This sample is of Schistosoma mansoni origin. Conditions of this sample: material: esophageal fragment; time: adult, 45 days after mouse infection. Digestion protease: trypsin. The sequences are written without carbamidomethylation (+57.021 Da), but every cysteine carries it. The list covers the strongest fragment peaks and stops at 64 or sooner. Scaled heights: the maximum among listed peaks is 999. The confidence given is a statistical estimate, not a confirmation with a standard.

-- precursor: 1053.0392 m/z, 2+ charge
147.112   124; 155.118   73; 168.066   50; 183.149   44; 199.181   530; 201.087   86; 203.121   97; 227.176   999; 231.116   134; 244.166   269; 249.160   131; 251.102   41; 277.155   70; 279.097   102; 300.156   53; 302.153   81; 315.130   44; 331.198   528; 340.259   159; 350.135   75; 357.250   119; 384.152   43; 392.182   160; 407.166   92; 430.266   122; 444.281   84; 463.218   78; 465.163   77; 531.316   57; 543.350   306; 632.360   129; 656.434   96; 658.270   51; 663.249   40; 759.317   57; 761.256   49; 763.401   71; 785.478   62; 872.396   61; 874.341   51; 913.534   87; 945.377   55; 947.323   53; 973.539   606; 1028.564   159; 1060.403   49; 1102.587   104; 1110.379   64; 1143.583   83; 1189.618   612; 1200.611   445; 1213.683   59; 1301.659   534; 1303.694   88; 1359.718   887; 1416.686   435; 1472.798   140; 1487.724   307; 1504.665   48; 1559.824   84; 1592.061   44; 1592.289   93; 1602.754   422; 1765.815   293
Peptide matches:
1. LLIYDADTGDDQEIIVSPK: high
Modifications: none
Calculated monoisotopic mass: 2104.0576 Da
Share of listed intensity explained: 60%
Bonds covered: 17 of 18
Protein match: Titin (A0A5K4F423)
Position in protein: 5043-5061
Taxon: Schistosoma mansoni
Neutral mass: 2104.064 Da
Order taken from the database: none
What each peak is:
147.112   124 [y1]; 155.118   73 [?]; 168.066   50 [?]; 183.149   44 [?]; 199.181   530 [a2]; 201.087   86 [?]; 203.121   97 [?]; 227.176   999 [b2]; 231.116   134 [?]; 244.166   269 [y2]; 249.160   131 [int(IY-CO)]; 251.102   41 [int(YD-CO)]; 277.155   70 [int(IY)]; 279.097   102 [int(YD)]; 300.156   53 [?]; 302.153   81 [?]; 315.130   44 [?]; 331.198   528 [y3]; 340.259   159 [b3]; 350.135   75 [int(YDA)]; 357.250   119 [?]; 384.152   43 [?]; 392.182   160 [int(IYD)]; 407.166   92 [?]; 430.266   122 [y4]; 444.281   84 [?]; 463.218   78 [int(IYDA)]; 465.163   77 [int(YDAD)]; 531.316   57 [?]; 543.350   306 [y5]; 632.360   129 [?]; 656.434   96 [y6]; 658.270   51 [?]; 663.249   40 [?]; 759.317   57 [?]; 761.256   49 [?]; 763.401   71 [?]; 785.478   62 [y7]; 872.396   61 [?]; 874.341   51 [?]; 913.534   87 [y8]; 945.377   55 [?]; 947.323   53 [?]; 973.539   606 [?]; 1028.564   159 [y9]; 1060.403   49 [?]; 1102.587   104 [?]; 1110.379   64 [?]; 1143.583   83 [y10]; 1189.618   612 [?]; 1200.611   445 [y11]; 1213.683   59 [?]; 1301.659   534 [y12]; 1303.694   88 [?]; 1359.718   887 [?]; 1416.686   435 [y13]; 1472.798   140 [?]; 1487.724   307 [y14]; 1504.665   48 [?]; 1559.824   84 [?]; 1592.061   44 [?]; 1592.289   93 [?]; 1602.754   422 [y15]; 1765.815   293 [y16]
Likely interfering peptide: VMAENSLGLSEPLMTSSPIK (2+, m/z 1052.55): b2 231.116, b3 302.153, y3 357.250, y4 444.281, y5 531.316, y6 632.360, y7 763.401, y9 973.539, y10 1102.587, y11 1189.618, y13 1359.718, y14 1472.798